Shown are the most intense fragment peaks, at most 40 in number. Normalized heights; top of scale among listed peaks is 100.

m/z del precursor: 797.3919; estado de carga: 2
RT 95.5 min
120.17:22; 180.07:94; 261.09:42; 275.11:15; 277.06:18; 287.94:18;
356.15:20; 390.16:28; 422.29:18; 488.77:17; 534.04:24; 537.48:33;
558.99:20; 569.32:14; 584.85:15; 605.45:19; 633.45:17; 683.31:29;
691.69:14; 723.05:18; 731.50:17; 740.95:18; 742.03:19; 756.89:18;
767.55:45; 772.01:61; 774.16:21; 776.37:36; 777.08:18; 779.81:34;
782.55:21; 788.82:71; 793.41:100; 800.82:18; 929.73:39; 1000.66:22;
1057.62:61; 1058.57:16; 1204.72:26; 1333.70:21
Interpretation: IM[+15.9949]EFGAFVNFFGAK
P(correct): 0.99
Modified residues: oxidation on M2
Chemical formula: C77H108N16O19S
Explained intensity: 42%
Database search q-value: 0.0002
Protein match: Polyribonucleotide nucleotidyltransferase (pnp, A9W8P8)
Position in protein: 633-646
Protein's organism: Methylorubrum extorquens
Peak labels: 275.11 = y3 | 422.29 = y4 | 569.32 = y5 | 683.31 = y6 | 782.55 = y7 | 929.73 = y8 | 1000.66 = y9 | 1057.62 = y10 | 1204.72 = y11 | 1333.70 = y12 | 740.95 = y13++ | 261.09 = b2 | 390.16 = b3 | 537.48 = b4 | 788.82 = precursor-H2O++ | 120.17 = Imm-F | 1058.57 = y10 13C

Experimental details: The sample comes from Methylorubrum extorquens PA1. Sample conditions: strain: PA1; material: bacterial cells; setting: in planta (Arabidopsis thaliana phyllosphere). The protease here was trypsin. The instrument in this experiment was Orbitrap Fusion; ions were fragmented by HCD. The fragment scans are low resolution (about ±0.5 m/z).